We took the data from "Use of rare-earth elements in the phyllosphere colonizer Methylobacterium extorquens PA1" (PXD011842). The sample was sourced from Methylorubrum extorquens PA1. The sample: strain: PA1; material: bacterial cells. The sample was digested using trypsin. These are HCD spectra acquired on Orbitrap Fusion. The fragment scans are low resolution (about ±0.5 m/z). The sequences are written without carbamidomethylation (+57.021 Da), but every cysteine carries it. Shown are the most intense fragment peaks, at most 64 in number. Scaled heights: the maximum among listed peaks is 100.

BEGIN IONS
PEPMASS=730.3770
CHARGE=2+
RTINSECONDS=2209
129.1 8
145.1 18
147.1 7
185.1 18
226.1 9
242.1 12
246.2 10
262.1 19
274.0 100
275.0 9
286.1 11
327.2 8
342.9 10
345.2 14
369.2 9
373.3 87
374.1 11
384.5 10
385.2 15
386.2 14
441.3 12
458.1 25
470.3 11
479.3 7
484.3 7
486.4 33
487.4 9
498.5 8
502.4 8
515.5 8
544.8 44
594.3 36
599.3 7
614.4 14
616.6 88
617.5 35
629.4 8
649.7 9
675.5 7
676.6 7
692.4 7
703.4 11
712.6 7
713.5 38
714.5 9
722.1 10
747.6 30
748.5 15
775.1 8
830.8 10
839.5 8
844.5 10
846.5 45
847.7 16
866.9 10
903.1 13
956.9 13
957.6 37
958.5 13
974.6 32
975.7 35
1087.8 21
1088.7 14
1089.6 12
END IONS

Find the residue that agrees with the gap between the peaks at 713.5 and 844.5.
Taking the difference yields 131.0, in agreement with methionine (M), residue mass 131.0.

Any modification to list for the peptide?
Negative.

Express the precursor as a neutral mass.
1458.739 Da, obtained as 2 × (m/z − 1.00728).

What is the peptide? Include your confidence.
SGEVIQVMPKEDK, probability 0.99

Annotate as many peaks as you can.
274.0 b3
616.6 y5
373.3 b4
846.5 y7
713.5 b7
594.3 y10++
617.5 y5 iso1
486.4 b5
974.6 y8
747.6 y6
1087.8 y9
262.1 y2
145.1 b2
847.7 y7 iso1
748.5 y6 iso1
345.2 a4
614.4 b6
1088.7 y9 iso1
374.1 b4 iso1
844.5 b8
246.2 a3
487.4 b5 iso1
714.5 b7 iso1
502.4 y4-NH3
129.1 y1-H2O
147.1 y1
599.3 y5-NH3

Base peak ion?
m/z 274.0 is labelled b3, which refers to the first 3 residues (SGE), charge 1+.